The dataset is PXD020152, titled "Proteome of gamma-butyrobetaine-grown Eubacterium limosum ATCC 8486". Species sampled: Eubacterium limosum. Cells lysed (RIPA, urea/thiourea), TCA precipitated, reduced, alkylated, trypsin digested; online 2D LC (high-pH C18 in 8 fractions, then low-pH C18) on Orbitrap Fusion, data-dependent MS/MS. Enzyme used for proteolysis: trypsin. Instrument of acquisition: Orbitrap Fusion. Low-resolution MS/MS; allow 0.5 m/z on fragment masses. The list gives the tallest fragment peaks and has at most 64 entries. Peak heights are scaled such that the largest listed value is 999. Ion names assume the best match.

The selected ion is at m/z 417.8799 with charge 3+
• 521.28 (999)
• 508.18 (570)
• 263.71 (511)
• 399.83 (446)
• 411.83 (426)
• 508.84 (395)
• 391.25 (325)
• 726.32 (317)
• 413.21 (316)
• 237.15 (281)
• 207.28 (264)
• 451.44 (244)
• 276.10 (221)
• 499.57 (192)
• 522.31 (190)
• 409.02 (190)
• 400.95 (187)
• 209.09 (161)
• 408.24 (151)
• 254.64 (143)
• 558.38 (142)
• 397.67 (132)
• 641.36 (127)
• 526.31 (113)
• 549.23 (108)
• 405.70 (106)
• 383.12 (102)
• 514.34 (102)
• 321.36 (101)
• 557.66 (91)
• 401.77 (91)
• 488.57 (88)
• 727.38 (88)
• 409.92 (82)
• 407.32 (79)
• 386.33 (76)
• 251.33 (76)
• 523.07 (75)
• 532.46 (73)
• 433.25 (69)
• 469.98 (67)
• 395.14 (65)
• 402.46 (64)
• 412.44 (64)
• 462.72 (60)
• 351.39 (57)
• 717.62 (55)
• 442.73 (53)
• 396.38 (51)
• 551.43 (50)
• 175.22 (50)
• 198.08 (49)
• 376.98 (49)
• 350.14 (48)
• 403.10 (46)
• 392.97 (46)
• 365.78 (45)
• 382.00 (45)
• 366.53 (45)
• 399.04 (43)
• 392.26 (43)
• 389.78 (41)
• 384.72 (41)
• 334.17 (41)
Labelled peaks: 175.22 [y1]; 207.28 [y3^2]; 237.15 [b2]; 263.71 [y4^2]; 276.10 [y2]; 321.36 [y5^2]; 350.14 [b3]; 411.83 [precursor-18^3]; 413.21 [y3]; 433.25 [b4-18]; 508.18 [y8^2]; 526.31 [y4]; 557.66 [y9^2]; 641.36 [y5]; 726.32 [b6]; 727.38 [b6 13C]
Candidates:
- HVLTC(cam)DIHTR, 99%
Modifications: carbamidomethylation on C5
Error: -0.9 ppm
Measured neutral mass: 1250.618 Da